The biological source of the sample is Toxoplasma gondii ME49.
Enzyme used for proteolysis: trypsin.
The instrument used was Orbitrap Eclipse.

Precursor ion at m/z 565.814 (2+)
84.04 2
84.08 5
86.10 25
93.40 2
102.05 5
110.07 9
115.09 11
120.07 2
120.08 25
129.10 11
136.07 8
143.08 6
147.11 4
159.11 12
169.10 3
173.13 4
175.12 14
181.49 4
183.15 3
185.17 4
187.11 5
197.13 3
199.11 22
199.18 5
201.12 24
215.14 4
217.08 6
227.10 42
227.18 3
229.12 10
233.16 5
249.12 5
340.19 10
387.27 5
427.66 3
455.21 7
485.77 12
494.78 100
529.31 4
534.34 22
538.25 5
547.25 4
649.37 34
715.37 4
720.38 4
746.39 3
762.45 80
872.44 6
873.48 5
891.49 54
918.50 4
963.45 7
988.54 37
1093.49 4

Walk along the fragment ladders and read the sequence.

Precursor neutral mass is 1129.613 Da (m/z 565.814, charge state 2+).

y-ion series, C-terminus onward, starting at 19.018 (water plus a proton):
y1 175.12: +156.10 = R
y3 387.27: +212.15 = possibly L/I + V
y4 534.34: +147.07 = F
y5 649.37: +115.03 = D
y6 762.45: +113.08 = L/I
y7 891.49: +129.04 = E
y8 988.54: +97.05 = P
Delta mass, final y ion to intact peptide (MH+): 142.08 = maybe A + A

These singly charged ions give only part of the sequence: {142.08}PELDF{212.15}R. Any L could be I.

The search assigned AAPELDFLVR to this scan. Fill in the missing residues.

AA weighs 142.074, for the gap of 142.08.
LV weighs 212.152, for the gap of 212.15.
Its calculated mass is 1129.613 Da, and the precursor gives 1129.613.

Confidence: confident, 99%
Assigned peaks: {"84.04": "imm. E-18", "86.10": "imm. L/I", "102.05": "imm. E", "115.09": "a2", "120.08": "imm. F", "143.08": "b2", "169.10": "internal-AP", "175.12": "y1", "199.11": "internal-PE-28", "201.12": "internal-LD-28", "227.10": "internal-PE", "229.12": "internal-LD", "340.19": "internal-PEL", "387.27": "y3", "455.21": "internal-PELD", "485.77": "y8-18^2", "494.78": "y8^2", "534.34": "y4", "649.37": "y5", "715.37": "internal-PELDFL", "762.45": "y6", "873.48": "y7-18", "891.49": "y7", "988.54": "y8"}